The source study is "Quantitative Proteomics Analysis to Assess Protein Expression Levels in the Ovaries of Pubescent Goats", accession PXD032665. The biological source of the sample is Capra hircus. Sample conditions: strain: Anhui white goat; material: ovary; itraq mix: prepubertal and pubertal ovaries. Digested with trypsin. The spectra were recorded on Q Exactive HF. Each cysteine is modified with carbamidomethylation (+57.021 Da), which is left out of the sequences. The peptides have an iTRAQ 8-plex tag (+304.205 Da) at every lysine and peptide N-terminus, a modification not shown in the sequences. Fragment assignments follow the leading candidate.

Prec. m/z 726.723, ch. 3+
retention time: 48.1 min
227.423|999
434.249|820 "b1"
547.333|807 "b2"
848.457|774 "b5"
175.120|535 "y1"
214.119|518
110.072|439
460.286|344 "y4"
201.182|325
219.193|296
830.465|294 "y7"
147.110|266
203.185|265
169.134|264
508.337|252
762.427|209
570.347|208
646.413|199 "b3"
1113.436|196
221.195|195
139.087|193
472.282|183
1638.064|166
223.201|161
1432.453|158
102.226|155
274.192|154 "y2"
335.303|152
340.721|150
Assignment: EIVSDITDGNEQLSVVR (confidence 0.99)
Molecular formula: C85[13C]7H156N25[15N]O34
Monoisotopic mass: 2177.1482 Da
Backbone bonds with an ion: 8 of 16
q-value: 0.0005
Precursor neutral mass: 2177.147 Da
Order taken from the database: S4-D5, I6-N10, E11-L13, S14-V15